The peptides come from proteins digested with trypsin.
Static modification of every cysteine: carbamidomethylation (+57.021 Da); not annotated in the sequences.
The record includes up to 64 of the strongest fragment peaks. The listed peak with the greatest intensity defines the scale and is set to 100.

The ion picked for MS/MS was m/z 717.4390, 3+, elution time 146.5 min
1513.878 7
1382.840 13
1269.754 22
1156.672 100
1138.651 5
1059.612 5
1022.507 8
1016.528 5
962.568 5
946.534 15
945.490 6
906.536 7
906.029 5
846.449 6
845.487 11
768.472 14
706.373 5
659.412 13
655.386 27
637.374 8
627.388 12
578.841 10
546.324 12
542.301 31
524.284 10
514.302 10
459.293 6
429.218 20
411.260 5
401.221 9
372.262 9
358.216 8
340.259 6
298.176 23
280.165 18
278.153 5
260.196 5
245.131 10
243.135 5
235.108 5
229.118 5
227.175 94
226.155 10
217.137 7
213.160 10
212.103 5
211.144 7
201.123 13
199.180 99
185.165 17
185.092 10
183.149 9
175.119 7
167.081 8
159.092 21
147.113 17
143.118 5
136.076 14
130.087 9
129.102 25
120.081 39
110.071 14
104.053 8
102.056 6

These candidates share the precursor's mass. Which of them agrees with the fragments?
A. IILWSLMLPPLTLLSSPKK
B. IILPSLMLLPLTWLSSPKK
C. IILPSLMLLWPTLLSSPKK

Chosen: B (IILPSLMLLPLTWLSSPKK). b and y ions with a match: 9 for A, 18 for B and 15 for C.

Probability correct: 99%
Fragment assignments:
1156.672 y10
199.180 a2
227.175 b2
542.301 int. PSLML
655.386 int. PSLMLL
129.102 y1-H2O
298.176 int. LPS
1269.754 y11
159.092 immonium W
429.218 int. PSLM
280.165 int. LPS-H2O
147.113 y1
946.534 y8
768.472 b7
1382.840 y12
201.123 int. SL
659.412 y6
546.324 y5
845.487 y7
578.841 y10(2+)
185.092 int. PS
226.155 int. PK
245.131 int. LM
514.302 int. LTWL
401.221 int. LTW
130.087 y1-NH3
372.262 y3
183.149 int. LP-CO
104.053 immonium M
358.216 int. LML
167.081 int. PS-H2O
906.536 y16(2+) M+1
1513.878 y13
217.137 int. LM-CO
211.144 int. LP
459.293 y4
340.259 b3
1059.612 y9
411.260 int. ILPS
906.029 y16(2+)
1138.651 y10-H2O
962.568 y17(2+)